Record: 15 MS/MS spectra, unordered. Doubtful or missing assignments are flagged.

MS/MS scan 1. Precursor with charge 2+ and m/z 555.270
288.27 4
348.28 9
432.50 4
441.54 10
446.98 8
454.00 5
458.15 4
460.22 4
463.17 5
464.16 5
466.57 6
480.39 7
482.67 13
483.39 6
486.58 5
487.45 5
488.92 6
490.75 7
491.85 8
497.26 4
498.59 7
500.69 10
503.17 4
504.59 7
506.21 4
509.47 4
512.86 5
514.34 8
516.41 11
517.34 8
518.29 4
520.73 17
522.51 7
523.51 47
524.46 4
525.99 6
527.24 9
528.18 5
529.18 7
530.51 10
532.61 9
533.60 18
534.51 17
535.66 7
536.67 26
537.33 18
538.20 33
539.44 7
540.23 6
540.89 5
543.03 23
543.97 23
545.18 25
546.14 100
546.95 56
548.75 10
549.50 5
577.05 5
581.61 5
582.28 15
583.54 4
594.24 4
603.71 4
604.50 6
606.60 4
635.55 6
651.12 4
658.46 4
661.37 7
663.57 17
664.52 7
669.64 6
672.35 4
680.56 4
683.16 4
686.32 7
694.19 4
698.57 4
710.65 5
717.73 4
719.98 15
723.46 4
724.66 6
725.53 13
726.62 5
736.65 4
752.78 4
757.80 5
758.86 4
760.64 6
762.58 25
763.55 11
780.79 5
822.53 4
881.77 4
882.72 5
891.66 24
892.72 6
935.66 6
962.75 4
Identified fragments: 546.14 is parent-H2O++, 762.58 is y6+, 891.66 is y7+, 663.57 is y5+, 763.55 is y6+ M+1, 516.41 is y4+, 348.28 is b3+, 664.52 is y5+ M+1, 892.72 is y7+ M+1, 935.66 is b8+, 288.27 is y2+, 723.46 is b6+, 822.53 is b7+
Peptide matches:
1. M(ox)AEVM(ox)EVLR, probability 0.99
Modified residues: oxidation on M1 and oxidation on M5; Calculated mass: 1108.5257 Da; Intensity explained: 23%; Precursor neutral mass: 1108.525 Da

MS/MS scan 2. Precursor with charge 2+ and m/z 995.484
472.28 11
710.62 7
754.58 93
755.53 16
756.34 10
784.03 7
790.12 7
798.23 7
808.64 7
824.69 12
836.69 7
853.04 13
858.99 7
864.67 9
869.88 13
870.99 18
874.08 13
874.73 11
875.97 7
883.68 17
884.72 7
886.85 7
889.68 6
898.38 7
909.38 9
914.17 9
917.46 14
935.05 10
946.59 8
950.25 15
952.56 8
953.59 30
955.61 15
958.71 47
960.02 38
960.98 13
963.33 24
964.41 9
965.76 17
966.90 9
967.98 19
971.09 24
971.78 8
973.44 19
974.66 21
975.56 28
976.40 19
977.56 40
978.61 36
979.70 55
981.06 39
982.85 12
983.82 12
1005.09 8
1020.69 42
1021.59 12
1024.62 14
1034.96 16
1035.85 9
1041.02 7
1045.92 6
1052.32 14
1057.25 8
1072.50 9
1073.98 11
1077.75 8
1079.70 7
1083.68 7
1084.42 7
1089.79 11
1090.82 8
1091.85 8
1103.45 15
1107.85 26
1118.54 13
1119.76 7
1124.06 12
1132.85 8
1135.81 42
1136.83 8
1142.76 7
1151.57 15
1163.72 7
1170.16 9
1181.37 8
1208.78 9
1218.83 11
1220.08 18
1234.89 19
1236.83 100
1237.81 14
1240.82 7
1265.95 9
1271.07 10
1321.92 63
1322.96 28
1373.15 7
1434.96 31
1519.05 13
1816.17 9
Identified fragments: 1236.83 is b12+, 754.58 is y7+, 1321.92 is y12+, 1020.69 is y9+, 1135.81 is y10+, 1434.96 is y13+, 1322.96 is y12+ M+1, 1107.85 is b11+, 1234.89 is y11+, 883.68 is y8+, 755.53 is y7+ M+1, 1237.81 is b12+ M+1, 1519.05 is b15+, 1021.59 is y9+ M+1, 1218.83 is b12-H2O+, 1089.79 is b11-H2O+, 1816.17 is b18+, 1136.83 is y10+ M+1, 1090.82 is b11-H2O+ M+1, 884.72 is y8+ M+1, 808.64 is b16++, 1079.70 is a11+
Peptide matches:
1. GGEALQLSVDHEPGQPAER, probability 0.99
Modified residues: none; Calculated mass: 1988.9552 Da; Intensity explained: 35%; Precursor neutral mass: 1988.953 Da

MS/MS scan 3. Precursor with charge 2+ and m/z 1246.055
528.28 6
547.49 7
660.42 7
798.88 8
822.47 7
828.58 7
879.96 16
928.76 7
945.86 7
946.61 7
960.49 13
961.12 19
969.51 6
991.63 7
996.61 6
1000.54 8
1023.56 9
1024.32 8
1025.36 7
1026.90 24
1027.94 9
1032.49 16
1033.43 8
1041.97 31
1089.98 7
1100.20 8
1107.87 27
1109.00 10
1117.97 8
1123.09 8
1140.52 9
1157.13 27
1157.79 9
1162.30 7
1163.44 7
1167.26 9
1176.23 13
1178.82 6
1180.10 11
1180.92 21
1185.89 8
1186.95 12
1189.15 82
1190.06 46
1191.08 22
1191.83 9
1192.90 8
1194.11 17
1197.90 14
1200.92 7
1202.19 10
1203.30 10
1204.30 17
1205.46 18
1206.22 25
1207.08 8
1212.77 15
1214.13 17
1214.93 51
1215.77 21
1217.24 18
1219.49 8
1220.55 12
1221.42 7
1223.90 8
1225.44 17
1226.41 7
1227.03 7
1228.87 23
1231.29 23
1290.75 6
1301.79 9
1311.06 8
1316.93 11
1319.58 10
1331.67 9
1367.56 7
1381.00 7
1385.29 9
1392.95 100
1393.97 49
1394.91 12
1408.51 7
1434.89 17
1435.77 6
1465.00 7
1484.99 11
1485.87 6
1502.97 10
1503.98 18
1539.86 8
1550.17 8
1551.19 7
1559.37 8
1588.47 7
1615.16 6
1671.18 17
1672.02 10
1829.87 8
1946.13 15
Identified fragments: 1041.97 is y9+, 1434.89 is y12+, 1829.87 is b16+, 547.49 is y5+, 828.58 is b8+, 1435.77 is y12+ M+1
Peptide matches:
1. DPTDQTGIDNFM(ox)VHELDGTQNK, probability 0.90
Modified residues: oxidation on M12; Calculated mass: 2490.0969 Da; Intensity explained: 5%; Precursor neutral mass: 2490.095 Da

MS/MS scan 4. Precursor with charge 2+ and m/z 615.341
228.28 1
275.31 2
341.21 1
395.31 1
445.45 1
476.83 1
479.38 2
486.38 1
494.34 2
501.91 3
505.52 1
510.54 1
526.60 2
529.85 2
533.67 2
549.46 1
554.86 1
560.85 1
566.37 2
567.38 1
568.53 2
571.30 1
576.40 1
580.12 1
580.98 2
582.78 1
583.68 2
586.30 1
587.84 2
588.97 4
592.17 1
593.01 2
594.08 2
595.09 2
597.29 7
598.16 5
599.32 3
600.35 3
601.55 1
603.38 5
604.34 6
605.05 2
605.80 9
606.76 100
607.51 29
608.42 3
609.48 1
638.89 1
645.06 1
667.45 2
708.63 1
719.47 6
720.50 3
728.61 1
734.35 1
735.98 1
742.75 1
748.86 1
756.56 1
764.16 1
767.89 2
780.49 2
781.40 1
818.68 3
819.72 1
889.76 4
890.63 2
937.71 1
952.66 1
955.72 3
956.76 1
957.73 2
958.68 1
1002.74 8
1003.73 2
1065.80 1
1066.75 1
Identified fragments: 606.76 is parent-H2O++, 1002.74 is y9+, 719.47 is y6+, 604.34 is y5+, 889.76 is y8+, 720.50 is y6+ M+1, 501.91 is y9++, 818.68 is y7+, 955.72 is b9+, 275.31 is y2+, 1003.73 is y9+ M+1, 494.34 is b5-NH3+, 890.63 is y8+ M+1, 956.76 is b9+ M+1, 819.72 is y7+ M+1
Peptide matches:
1. QVIAVDVDDKK, probability 0.99
Modified residues: none; Calculated mass: 1228.6663 Da; Intensity explained: 51%; Precursor neutral mass: 1228.667 Da

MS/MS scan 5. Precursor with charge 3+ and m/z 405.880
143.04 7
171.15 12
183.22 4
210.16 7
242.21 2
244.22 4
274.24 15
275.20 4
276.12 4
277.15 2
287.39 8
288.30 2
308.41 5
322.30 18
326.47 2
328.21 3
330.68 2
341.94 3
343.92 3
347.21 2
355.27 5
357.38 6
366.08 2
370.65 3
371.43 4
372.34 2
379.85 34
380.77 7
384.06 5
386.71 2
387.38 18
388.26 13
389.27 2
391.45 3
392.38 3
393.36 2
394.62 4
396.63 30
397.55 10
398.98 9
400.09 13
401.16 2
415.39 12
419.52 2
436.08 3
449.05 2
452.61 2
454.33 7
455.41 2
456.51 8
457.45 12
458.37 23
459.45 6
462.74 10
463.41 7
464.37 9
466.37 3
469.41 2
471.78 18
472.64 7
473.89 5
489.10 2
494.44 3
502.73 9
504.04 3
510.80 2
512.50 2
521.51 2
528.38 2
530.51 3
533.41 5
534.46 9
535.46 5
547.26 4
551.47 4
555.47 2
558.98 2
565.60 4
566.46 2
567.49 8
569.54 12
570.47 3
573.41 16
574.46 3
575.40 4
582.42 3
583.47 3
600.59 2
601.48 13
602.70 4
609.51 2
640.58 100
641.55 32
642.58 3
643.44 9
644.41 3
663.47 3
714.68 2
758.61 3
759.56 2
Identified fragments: 379.85 is b7++, 458.37 is y4+, 387.38 is y3+, 471.78 is b9++, 322.30 is b6++, 573.41 is y5+, 274.24 is y2+, 400.09 is parent-H2O+++, 415.39 is b8++, 643.44 is b6+, 287.39 is y5++, 459.45 is y4+ M+1, 574.46 is y5+ M+1, 644.41 is b6+ M+1
Peptide matches:
1. GRDGAWDALVR, probability 0.98
Modified residues: none; Calculated mass: 1214.6156 Da; Intensity explained: 27%; Precursor neutral mass: 1214.618 Da

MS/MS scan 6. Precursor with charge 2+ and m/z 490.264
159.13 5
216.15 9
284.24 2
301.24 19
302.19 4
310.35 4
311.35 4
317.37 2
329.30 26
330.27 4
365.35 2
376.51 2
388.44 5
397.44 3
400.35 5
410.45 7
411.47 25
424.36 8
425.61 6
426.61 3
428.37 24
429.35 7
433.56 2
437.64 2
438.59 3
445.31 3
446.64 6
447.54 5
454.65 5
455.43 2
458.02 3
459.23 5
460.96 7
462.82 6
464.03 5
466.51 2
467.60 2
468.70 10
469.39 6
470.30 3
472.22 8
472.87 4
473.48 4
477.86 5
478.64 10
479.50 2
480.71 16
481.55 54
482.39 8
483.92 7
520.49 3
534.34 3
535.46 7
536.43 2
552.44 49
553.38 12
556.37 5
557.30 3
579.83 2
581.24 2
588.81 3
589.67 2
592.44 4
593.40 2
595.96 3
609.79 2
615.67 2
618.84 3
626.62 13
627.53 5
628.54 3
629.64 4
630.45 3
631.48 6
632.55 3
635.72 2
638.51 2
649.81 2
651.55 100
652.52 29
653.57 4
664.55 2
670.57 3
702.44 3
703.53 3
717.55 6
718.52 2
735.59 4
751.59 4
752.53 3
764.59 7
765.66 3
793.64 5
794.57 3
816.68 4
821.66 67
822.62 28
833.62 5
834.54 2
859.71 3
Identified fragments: 651.55 is y5+, 821.66 is y7+, 481.55 is parent-H2O++, 552.44 is y4+, 822.62 is y7+ M+1, 329.30 is b4+, 411.47 is y7++, 428.37 is b5+, 553.38 is y4+ M+1, 216.15 is b3+, 424.36 is y3+, 429.35 is b5+ M+1, 764.59 is y6+, 159.13 is b2+, 556.37 is b6+, 833.62 is b8+, 310.35 is y2+, 765.66 is y6+ M+1, 670.57 is b7+, 834.54 is b8+ M+1
Peptide matches:
1. SAGLVQNYK, probability 0.99
Modified residues: none; Calculated mass: 978.5134 Da; Intensity explained: 54%; Organism: Selaginella moellendorffii; Precursor neutral mass: 978.513 Da

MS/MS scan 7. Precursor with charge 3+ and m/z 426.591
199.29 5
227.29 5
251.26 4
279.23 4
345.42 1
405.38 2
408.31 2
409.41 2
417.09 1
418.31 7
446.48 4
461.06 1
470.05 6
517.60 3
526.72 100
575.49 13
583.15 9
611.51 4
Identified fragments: 526.72 is y9++, 583.15 is y10++, 470.05 is y8++, 199.29 is a2+, 227.29 is b2+
Peptide matches:
1. LLLESNPVHKK, probability 0.45
2. ILLESNPVHKK, probability 0.45
Precursor neutral mass: 1276.751 Da

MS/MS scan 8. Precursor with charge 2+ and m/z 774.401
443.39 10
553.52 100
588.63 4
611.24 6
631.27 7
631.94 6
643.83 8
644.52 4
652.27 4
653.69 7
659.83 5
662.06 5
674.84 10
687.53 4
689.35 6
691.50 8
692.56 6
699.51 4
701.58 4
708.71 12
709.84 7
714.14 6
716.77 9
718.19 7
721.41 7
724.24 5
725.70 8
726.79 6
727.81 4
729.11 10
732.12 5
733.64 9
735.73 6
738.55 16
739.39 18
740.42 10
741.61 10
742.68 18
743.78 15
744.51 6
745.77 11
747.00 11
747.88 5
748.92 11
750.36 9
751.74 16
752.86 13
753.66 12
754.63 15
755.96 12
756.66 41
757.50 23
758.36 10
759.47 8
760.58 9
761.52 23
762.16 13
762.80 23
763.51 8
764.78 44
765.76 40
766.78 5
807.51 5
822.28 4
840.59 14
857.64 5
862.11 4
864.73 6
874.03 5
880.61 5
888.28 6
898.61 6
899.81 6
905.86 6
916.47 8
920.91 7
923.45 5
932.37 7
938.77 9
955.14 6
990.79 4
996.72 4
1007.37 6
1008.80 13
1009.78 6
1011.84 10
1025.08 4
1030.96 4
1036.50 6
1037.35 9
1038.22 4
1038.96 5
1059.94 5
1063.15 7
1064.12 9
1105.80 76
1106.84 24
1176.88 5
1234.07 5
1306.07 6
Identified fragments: 553.52 is y11++, 1105.80 is y11+, 1106.84 is y11+ M+1, 761.52 is b8-H2O+, 840.59 is y8+, 1008.80 is y10+, 708.71 is b7+, 443.39 is b4+, 709.84 is b7+ M+1, 1009.78 is y10+ M+1, 1176.88 is y12+, 990.79 is y10-H2O+
Peptide matches:
1. IEEAPPAAPIDEAPK, probability 0.98
Modified residues: none; Calculated mass: 1546.7879 Da; Intensity explained: 27%; Organism: Selaginella moellendorffii; Precursor neutral mass: 1546.787 Da

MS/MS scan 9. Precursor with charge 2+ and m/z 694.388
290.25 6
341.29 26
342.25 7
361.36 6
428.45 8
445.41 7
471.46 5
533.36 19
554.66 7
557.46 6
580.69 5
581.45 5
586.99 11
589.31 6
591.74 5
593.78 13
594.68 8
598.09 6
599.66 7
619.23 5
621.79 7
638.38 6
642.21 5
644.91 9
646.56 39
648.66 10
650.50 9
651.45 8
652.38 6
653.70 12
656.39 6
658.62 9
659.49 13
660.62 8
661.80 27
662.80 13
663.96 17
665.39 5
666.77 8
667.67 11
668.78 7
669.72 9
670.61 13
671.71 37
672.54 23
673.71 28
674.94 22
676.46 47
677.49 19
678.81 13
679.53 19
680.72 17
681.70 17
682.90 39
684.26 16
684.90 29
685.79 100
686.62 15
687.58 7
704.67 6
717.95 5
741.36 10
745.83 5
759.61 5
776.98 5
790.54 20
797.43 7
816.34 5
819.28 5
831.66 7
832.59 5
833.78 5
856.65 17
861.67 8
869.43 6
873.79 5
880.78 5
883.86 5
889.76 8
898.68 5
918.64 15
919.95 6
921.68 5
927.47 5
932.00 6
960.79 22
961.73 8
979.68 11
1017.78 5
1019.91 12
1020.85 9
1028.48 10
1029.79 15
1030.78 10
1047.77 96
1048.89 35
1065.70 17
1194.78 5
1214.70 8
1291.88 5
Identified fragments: 685.79 is parent-H2O++, 1047.77 is b11+, 676.46 is a6+, 1048.89 is b11+ M+1, 341.29 is y3+, 960.79 is b10+, 684.26 is y8+, 1029.79 is b11-H2O+, 1030.78 is b11-H2O+ M+1, 428.45 is y4+, 1214.70 is y13-NH3+, 961.73 is b10+ M+1, 889.76 is b9+, 831.66 is y9+, 704.67 is b6+, 557.46 is b5+, 1017.78 is y11+
Peptide matches:
1. RLTSVFGGAASPPK, probability 0.98
Modified residues: none; Calculated mass: 1386.7619 Da; Intensity explained: 32%; Precursor neutral mass: 1386.761 Da

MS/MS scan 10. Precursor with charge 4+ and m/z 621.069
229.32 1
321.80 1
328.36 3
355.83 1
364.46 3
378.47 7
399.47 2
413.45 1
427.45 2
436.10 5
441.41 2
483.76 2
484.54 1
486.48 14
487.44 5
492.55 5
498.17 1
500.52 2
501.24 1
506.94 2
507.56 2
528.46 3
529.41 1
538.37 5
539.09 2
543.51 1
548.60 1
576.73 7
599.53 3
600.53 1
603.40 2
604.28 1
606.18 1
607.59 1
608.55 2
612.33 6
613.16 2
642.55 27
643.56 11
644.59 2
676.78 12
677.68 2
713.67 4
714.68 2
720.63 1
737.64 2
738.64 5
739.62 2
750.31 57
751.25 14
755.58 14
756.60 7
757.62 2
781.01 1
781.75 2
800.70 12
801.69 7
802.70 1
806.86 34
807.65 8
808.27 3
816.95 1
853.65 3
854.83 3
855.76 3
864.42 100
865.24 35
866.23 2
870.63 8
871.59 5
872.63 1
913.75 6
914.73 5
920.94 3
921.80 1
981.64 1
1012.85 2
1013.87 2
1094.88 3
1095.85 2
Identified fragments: 864.42 is y14++, 750.31 is y12++, 806.86 is y13++, 642.55 is b5+, 755.58 is b6+, 676.78 is y11++, 643.56 is b5+ M+1, 870.63 is b7+, 756.60 is b6+ M+1, 378.47 is b6++, 492.55 is b8++, 871.59 is b7+ M+1, 528.46 is b4+, 853.65 is b7-NH3+, 399.47 is b3+, 529.41 is b4+ M+1
Peptide matches:
1. RLEENIDIFDFQLSDEEIKK, probability 0.90
Modified residues: none; Calculated mass: 2480.2435 Da; Intensity explained: 57%; Organism: Selaginella moellendorffii; Precursor neutral mass: 2480.247 Da

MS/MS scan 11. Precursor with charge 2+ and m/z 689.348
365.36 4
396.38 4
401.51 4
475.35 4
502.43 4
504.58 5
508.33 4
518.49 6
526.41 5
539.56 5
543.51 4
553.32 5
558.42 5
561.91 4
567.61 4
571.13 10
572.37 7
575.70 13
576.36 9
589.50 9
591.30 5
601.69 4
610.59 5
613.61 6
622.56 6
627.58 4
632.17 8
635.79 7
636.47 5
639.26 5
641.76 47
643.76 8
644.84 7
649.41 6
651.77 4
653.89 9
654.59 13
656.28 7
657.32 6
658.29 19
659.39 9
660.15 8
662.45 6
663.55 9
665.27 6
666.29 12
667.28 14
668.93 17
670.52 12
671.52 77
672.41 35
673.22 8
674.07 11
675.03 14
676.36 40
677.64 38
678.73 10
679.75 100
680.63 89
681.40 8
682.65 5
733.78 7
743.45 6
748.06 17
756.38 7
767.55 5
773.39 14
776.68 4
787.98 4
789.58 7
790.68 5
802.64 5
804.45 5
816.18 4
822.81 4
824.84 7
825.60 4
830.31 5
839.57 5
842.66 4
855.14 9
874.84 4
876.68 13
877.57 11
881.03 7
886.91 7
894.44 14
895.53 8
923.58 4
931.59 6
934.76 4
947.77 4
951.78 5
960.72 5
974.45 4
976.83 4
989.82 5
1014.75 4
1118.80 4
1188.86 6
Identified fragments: 676.36 is y6+, 876.68 is y8+, 589.50 is y5+ or b6+, 518.49 is y4+, 989.82 is y9+, 502.43 is b5+, 1118.80 is y10+, 842.66 is b9-H2O+
Peptide matches:
1. SATELSLSANQEK, probability 0.95
Modified residues: none; Calculated mass: 1376.6783 Da; Intensity explained: 8%; Precursor neutral mass: 1376.681 Da

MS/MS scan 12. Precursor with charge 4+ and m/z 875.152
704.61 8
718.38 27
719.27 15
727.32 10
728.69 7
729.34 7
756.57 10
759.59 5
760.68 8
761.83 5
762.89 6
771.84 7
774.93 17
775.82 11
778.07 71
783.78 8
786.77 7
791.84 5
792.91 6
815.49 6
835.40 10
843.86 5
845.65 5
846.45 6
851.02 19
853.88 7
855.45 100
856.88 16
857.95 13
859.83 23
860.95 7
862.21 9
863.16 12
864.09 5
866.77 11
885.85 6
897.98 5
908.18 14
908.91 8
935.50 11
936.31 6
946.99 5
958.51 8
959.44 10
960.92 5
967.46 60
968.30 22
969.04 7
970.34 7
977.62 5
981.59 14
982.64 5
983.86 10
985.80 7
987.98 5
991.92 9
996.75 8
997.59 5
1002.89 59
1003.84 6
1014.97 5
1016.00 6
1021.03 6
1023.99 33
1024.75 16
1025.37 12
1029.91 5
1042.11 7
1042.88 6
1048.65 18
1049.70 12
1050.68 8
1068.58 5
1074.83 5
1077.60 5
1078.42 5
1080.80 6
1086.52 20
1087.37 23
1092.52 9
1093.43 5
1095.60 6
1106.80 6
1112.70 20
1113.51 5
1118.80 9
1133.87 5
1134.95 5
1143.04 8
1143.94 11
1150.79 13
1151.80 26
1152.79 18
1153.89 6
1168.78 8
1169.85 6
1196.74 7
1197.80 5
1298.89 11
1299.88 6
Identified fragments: 855.45 is b22+++, 1151.80 is b20++, 935.50 is y7+, 936.31 is y7+ M+1
Peptide matches:
1. QLDHPADLYDFHIYTSASNLFNM(ox)NHQFDK, probability 0.90
Modified residues: oxidation on M23; Calculated mass: 3496.5783 Da; Intensity explained: 12%; Precursor neutral mass: 3496.579 Da

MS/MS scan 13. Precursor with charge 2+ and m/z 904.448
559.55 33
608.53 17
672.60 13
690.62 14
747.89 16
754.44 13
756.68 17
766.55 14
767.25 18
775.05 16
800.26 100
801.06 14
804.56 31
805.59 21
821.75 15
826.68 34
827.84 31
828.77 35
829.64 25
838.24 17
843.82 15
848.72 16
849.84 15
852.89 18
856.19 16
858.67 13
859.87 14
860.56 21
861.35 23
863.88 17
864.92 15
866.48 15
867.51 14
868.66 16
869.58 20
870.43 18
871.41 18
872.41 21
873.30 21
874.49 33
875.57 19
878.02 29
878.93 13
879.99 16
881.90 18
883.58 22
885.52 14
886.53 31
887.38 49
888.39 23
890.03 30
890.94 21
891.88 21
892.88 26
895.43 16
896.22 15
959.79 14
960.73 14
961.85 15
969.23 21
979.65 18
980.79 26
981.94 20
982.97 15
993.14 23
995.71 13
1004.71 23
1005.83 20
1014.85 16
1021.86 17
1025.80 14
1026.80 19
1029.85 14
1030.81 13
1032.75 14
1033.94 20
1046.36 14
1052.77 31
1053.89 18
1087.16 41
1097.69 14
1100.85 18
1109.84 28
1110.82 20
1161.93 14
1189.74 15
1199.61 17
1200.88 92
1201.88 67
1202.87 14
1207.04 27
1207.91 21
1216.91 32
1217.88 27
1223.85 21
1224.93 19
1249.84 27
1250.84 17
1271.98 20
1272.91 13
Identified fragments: 1200.88 is y10+, 1201.88 is y10+ M+1, 559.55 is y5+, 804.56 is y7+, 1249.84 is b10+, 1004.71 is b8+, 805.59 is y7+ M+1, 1271.98 is y11+, 608.53 is b5+, 1250.84 is b10+ M+1, 690.62 is y6+, 1272.91 is y11+ M+1
Peptide matches:
1. FELM(ox)APWINMPVTSR, probability 0.90
Modified residues: oxidation on M4; Calculated mass: 1806.8797 Da; Intensity explained: 17%; Precursor neutral mass: 1806.881 Da

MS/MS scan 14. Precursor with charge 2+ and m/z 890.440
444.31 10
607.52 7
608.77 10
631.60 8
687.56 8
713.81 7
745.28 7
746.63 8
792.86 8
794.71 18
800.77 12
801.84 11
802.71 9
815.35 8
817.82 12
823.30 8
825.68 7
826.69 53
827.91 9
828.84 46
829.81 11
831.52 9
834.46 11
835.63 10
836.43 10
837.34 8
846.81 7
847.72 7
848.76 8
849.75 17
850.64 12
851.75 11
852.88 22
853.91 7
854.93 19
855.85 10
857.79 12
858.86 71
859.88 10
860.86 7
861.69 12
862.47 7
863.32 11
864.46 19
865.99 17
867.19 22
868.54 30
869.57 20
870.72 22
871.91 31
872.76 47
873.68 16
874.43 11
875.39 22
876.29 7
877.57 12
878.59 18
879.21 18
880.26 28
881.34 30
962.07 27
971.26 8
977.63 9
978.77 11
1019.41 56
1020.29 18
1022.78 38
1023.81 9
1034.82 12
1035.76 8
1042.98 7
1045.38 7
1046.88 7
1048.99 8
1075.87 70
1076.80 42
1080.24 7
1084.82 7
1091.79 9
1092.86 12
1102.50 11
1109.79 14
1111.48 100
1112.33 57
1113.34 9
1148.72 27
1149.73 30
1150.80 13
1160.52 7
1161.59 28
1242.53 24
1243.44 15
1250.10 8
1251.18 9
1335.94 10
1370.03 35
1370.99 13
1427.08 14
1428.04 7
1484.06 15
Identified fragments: 826.69 is y17++, 1022.78 is y10+, 881.34 is parent-H2O++, 864.46 is y8+, 854.93 is y18++, 1023.81 is y10+ M+1, 815.35 is b10+, 713.81 is y14++
Peptide matches:
1. AGPAGGPYSGTSTLAM(ox)VAR, probability 0.90
Modified residues: oxidation on M16; Calculated mass: 1778.8621 Da; Intensity explained: 10%; Organism: Selaginella moellendorffii; Precursor neutral mass: 1778.865 Da

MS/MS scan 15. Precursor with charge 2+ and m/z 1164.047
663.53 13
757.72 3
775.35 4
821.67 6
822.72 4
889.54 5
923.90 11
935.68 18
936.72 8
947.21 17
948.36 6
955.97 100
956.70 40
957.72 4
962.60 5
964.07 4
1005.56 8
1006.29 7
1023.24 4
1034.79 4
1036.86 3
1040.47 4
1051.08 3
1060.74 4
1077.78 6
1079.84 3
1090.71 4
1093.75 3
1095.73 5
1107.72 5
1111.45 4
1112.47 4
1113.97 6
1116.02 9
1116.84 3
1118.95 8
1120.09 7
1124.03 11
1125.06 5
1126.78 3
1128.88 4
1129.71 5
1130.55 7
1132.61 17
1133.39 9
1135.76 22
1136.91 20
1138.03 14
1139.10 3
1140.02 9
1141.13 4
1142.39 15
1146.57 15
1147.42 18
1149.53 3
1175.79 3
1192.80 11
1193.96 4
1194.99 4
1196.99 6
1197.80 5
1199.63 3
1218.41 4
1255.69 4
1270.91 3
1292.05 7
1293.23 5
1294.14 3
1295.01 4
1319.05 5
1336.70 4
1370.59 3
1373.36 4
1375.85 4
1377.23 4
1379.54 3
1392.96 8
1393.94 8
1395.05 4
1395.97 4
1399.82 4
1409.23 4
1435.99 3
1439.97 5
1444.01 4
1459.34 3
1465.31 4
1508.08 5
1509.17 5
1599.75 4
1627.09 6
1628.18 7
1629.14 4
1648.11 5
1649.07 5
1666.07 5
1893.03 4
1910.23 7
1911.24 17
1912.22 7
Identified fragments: 1135.76 is y10+, 935.68 is y8+, 663.53 is y5+, 1192.80 is b12+, 936.72 is y8+ M+1, 821.67 is y7+, 889.54 is b9+, 1193.96 is b12+ M+1, 1034.79 is y9+, 1893.03 is y18-NH3+, 1090.71 is y21++, 1375.85 is b14-NH3+, 822.72 is y7+ M+1, 1093.75 is b11+
Peptide matches:
1. FGNVPGEGMM(ox)GVTVNGTPEYVR, probability 0.75
2. FGNVPGEGM(ox)MGVTVNGTPEYVR, probability 0.20
Organism: Selaginella moellendorffii; Precursor neutral mass: 2326.079 Da

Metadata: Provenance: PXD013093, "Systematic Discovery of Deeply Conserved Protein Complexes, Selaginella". Sample from Selaginella moellendorffii. Co-fractionation mass spectrometry of a native protein extract from the spike moss Selaginella moellendorffii to discover conserved protein complexes. One extract from green tissue was separated by size exclusion chromatography and by a triple-column ion exchange series, and each fraction was analysed by LC-MS/MS. Protease for the digest: trypsin. These spectra were measured on Orbitrap Fusion Lumos. MS2 resolution: low (0.5 m/z tolerance).